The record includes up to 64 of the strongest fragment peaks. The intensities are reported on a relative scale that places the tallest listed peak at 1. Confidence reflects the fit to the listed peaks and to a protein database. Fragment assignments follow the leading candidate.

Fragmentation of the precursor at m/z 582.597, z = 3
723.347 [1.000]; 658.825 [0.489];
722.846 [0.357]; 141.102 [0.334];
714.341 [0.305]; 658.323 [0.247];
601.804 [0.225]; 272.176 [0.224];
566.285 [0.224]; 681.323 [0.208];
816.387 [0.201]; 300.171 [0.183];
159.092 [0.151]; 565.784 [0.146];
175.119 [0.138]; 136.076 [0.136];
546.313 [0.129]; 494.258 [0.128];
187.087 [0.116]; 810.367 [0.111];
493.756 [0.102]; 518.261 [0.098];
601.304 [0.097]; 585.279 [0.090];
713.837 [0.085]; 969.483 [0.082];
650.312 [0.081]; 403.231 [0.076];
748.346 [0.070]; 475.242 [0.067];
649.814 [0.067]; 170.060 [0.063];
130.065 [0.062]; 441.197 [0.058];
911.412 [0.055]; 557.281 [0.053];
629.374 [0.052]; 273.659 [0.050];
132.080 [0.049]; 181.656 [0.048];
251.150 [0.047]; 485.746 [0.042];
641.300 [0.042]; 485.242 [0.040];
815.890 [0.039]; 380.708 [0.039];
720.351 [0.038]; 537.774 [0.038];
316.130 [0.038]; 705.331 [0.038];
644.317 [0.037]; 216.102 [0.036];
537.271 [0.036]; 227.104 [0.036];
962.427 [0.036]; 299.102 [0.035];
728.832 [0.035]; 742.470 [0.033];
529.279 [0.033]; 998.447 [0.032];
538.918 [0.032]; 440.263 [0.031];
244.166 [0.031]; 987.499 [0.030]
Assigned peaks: 175.119 is y1 +R | 403.231 is y3 +VE | 518.261 is y4 +D | 681.323 is y5 +Y | 810.367 is y6 +E | 911.412 is y7 +T | 998.447 is y8 +S | 251.150 is b2 +IH | 585.279 is b6 | 748.346 is b7 +Y | 557.281 is a6 | 720.351 is a7 | 136.076 is imm(Y)
Best hit: IHGGYGYSTEYDVER - very likely, 90%
Cleavages seen: 9 of 14; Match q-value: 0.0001; Residues whose order the peaks leave open: I1-H2, G3-G6, V13-E14

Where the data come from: The sample was prepared from Mycobacterium tuberculosis H37Rv. The study uses induction of the ribosome-stalling toxin VapC4 in Mycobacterium tuberculosis to find newly synthesized proteins and help annotate open reading frames. A vapC4 expression plasmid was induced (or not) with anhydrotetracycline in a parental strain and a vapBC4 deletion strain, and nascent proteins were labelled and enriched. Proteins were subjected to digestion with trypsin. Acquired on Orbitrap Eclipse.